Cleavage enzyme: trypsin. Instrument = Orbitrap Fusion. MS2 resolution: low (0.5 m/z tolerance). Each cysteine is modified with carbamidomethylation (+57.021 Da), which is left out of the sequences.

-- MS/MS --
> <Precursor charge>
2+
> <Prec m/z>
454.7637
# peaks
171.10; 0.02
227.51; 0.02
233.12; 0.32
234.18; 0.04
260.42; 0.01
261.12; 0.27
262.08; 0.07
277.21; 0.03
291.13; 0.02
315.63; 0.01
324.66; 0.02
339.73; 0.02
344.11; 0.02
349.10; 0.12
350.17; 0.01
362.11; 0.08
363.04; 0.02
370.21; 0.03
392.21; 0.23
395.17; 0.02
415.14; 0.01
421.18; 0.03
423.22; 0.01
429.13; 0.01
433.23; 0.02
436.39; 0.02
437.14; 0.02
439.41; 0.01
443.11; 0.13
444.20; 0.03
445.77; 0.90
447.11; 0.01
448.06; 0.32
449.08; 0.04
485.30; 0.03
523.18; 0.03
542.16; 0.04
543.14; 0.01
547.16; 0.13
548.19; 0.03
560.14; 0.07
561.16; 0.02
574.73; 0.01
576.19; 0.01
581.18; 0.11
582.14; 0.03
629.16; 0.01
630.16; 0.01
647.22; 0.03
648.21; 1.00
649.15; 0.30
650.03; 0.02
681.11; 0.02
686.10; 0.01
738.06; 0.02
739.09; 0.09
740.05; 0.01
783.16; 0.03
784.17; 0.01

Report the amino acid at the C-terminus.
It is arginine (R).

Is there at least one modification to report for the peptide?
None to report.

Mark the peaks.
- y2, 262.08
- y3, 349.10
- y4, 448.06
- y5, 547.16
- y6, 648.21
- y6++, 324.66
- b2, 261.12
- b3, 362.11
- b5, 560.14
- b6, 647.22
- b3-H2O, 344.11
- b4-H2O, 443.11
- b5-H2O, 542.16
- a2, 233.12
- a4, 433.23
- prec-H2O++, 445.77
- y3 M+1, 350.17
- b3 M+1, 363.04
- b4-H2O M+1, 444.20
- y4 M+1, 449.08
- b5-H2O M+1, 543.14
- y5 M+1, 548.19
- b5 M+1, 561.16
- y6 M+1, 649.15

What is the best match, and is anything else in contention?
FITVVSSR
Match probability: 99%

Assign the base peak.
The signal at m/z 648.21 corresponds to y6, namely the last 6 residues (TVVSSR), charge 1+.

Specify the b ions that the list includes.
b2, b3, b5 and b6.